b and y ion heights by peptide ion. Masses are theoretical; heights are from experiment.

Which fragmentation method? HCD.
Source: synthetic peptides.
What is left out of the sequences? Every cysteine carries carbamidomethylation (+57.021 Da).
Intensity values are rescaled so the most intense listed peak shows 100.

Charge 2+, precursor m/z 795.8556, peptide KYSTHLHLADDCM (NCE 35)
MZ: 150.058; abundance: 22; ann: y1
MZ: 292.166; abundance: 21; ann: b2
MZ: 310.089; abundance: 100; ann: y2
MZ: 379.198; abundance: 9; ann: b3
MZ: 425.116; abundance: 9; ann: y3
MZ: 434.227; abundance: 40; ann: b7 2+
MZ: 490.769; abundance: 23; ann: b8 2+
MZ: 526.288; abundance: 11; ann: b9 2+
MZ: 540.143; abundance: 4; ann: y4
MZ: 583.801; abundance: 20; ann: b10 2+
MZ: 611.180; abundance: 9; ann: y5
MZ: 617.304; abundance: 26; ann: b5
MZ: 641.315; abundance: 31; ann: b11 2+
MZ: 721.330; abundance: 10; ann: b12 2+
MZ: 724.264; abundance: 7; ann: y6
MZ: 730.388; abundance: 49; ann: b6
MZ: 861.323; abundance: 51; ann: y7
MZ: 867.447; abundance: 42; ann: b7
MZ: 974.407; abundance: 14; ann: y8
MZ: 980.531; abundance: 25; ann: b8
MZ: 1051.568; abundance: 12; ann: b9
MZ: 1111.466; abundance: 7; ann: y9
MZ: 1166.595; abundance: 9; ann: b10
MZ: 1212.514; abundance: 6; ann: y10
MZ: 1281.622; abundance: 10; ann: b11
MZ: 1299.546; abundance: 16; ann: y11

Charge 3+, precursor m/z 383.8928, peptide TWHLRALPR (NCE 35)
MZ: 175.119; abundance: 12; ann: y1
MZ: 272.172; abundance: 8; ann: y2
MZ: 288.134; abundance: 2; ann: b2
MZ: 306.701; abundance: 5; ann: y5 2+
MZ: 347.693; abundance: 1; ann: b5 2+
MZ: 363.243; abundance: 23; ann: y6 2+
MZ: 383.211; abundance: 7; ann: b6 2+
MZ: 385.256; abundance: 2; ann: y3
MZ: 425.193; abundance: 1; ann: b3
MZ: 431.772; abundance: 100; ann: y7 2+
MZ: 456.293; abundance: 9; ann: y4
MZ: 524.812; abundance: 35; ann: y8 2+

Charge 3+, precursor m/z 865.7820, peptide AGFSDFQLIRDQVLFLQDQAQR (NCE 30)
MZ: 129.066; abundance: 7; ann: b2
MZ: 175.119; abundance: 23; ann: y1
MZ: 276.134; abundance: 27; ann: b3
MZ: 303.178; abundance: 12; ann: y2
MZ: 363.166; abundance: 13; ann: b4
MZ: 373.183; abundance: 6; ann: y6 2+
MZ: 374.215; abundance: 16; ann: y3
MZ: 429.725; abundance: 8; ann: y7 2+
MZ: 478.193; abundance: 21; ann: b5
MZ: 502.273; abundance: 58; ann: y4
MZ: 559.801; abundance: 5; ann: y9 2+
MZ: 568.298; abundance: 5; ann: b10 2+
MZ: 617.300; abundance: 66; ann: y5
MZ: 625.262; abundance: 10; ann: b6
MZ: 625.812; abundance: 12; ann: b11 2+
MZ: 689.841; abundance: 40; ann: b12 2+
MZ: 730.878; abundance: 8; ann: y12 2+
MZ: 739.375; abundance: 30; ann: b13 2+
MZ: 745.359; abundance: 100; ann: y6
MZ: 753.320; abundance: 9; ann: b7
MZ: 795.917; abundance: 6; ann: b14 2+
MZ: 808.929; abundance: 41; ann: y13 2+
MZ: 858.443; abundance: 81; ann: y7
MZ: 865.471; abundance: 34; ann: y14 2+
MZ: 869.452; abundance: 2; ann: b15 2+
MZ: 922.013; abundance: 33; ann: y15 2+
MZ: 979.488; abundance: 9; ann: b9
MZ: 986.042; abundance: 31; ann: y16 2+
MZ: 1005.511; abundance: 88; ann: y8
MZ: 1059.576; abundance: 33; ann: y17 2+
MZ: 1117.090; abundance: 28; ann: y18 2+
MZ: 1118.595; abundance: 59; ann: y9
MZ: 1135.589; abundance: 5; ann: b10
MZ: 1160.606; abundance: 44; ann: y19 2+
MZ: 1217.664; abundance: 8; ann: y10
MZ: 1234.140; abundance: 4; ann: y20 2+
MZ: 1250.616; abundance: 7; ann: b11
MZ: 1262.651; abundance: 3; ann: y21 2+
MZ: 1345.722; abundance: 3; ann: y11
MZ: 1378.675; abundance: 10; ann: b12
MZ: 1460.749; abundance: 5; ann: y12
MZ: 1477.743; abundance: 13; ann: b13
MZ: 1590.828; abundance: 9; ann: b14
MZ: 1737.896; abundance: 3; ann: b15